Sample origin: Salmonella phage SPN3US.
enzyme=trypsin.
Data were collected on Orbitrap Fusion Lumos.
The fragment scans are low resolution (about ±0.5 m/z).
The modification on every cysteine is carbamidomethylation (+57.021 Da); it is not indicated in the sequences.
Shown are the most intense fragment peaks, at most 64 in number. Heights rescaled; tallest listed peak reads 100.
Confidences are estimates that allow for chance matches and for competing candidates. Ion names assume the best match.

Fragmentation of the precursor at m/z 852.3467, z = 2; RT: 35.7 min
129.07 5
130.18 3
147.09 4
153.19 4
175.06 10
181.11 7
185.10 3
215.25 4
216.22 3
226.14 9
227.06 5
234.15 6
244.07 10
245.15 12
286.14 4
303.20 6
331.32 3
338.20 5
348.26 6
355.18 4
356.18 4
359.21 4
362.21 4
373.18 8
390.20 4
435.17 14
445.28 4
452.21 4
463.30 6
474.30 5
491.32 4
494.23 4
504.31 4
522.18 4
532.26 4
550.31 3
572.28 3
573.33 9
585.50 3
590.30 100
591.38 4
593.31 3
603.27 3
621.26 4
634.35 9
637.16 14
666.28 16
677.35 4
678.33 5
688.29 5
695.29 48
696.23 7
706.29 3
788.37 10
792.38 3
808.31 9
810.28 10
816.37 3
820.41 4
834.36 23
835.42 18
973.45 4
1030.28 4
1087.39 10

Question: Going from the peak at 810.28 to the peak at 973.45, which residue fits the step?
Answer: The residue matching the gap of 163.17 is tyrosine (Y), residue mass 163.06.

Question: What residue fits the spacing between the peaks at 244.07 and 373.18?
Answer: Measured gap 129.11 versus residue mass 129.04: a match to glutamate (E).

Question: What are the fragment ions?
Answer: 695.29 y6, 666.28 y12++, 435.17 y4, 1087.39 y10, 244.07 b2, 810.28 y7, 226.14 b2-H2O, 373.18 b3, 696.23 y6 isotope, 234.15 y2, 348.26 y3, 678.33 y6-NH3, 129.07 y1-H2O, 356.18 b3-NH3, 452.21 b4-H2O, 973.45 y8, 677.35 y6-H2O, 147.09 y1, 355.18 b3-H2O, 792.38 y7-H2O

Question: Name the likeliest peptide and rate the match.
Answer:
#1 ENEPM[Oxidation]GGYDPYSNSK: 99%